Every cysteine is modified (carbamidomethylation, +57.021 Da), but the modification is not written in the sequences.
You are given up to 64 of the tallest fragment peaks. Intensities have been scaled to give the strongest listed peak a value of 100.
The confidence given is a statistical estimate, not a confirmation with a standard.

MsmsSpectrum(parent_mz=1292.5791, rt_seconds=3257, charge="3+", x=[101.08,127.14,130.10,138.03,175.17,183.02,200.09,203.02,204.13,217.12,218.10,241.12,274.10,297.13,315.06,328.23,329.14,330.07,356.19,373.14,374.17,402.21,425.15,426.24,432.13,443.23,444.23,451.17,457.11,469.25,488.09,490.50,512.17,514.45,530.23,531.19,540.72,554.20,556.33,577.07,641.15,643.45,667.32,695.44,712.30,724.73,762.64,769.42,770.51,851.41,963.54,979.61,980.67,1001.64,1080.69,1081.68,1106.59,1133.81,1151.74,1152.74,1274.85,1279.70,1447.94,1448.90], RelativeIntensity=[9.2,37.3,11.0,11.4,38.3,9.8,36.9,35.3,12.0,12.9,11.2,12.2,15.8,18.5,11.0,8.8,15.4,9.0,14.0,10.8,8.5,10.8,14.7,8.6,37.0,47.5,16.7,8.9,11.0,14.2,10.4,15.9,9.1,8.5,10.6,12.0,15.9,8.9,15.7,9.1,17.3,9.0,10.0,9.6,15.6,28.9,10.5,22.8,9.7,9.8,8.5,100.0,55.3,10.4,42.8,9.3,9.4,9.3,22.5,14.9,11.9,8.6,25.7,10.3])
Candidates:
* AMAQEDSESLEEDSSSEEEDETPAQATPLGRLPQAK | high
Modified residues: none
Molecular formula: C157H251N43O69S
Theoretical neutral mass: 3874.7174 Da
Mass error: -0.5 ppm
Matched intensity: 62%
Protein: Treacle protein (Tcof1, O08784)
Taxon: Mus musculus
Measured neutral mass: 3874.715 Da
Residues whose order the peaks leave open: A1-M2, D6-E8, S9-T22, P23-A24, P28-L29, P33-Q34, A35-K36
Annotated peaks: y1-NH3 130.10, a2 175.17, y2-H2O 200.09, b2 203.02, y2 218.10, b3 274.10, y3-H2O 328.23, y3-NH3 329.14, b4 402.21, y4-H2O 425.15, b8++ 432.13, y4 443.23, y4 isotope 444.23, y9++ 490.50, b5 531.19, y5 556.33, y6-NH3 695.44, y6 712.30, y7 769.42, y7 isotope 770.51, y9 979.61, y9 isotope 980.67, y10 1080.69, y10 isotope 1081.68, y11 1151.74, y11 isotope 1152.74, y12 1279.70, y14 1447.94, y14 isotope 1448.90

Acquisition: Organism: Mus musculus. Digestion was done with trypsin. MS2 resolution: low (0.5 m/z tolerance).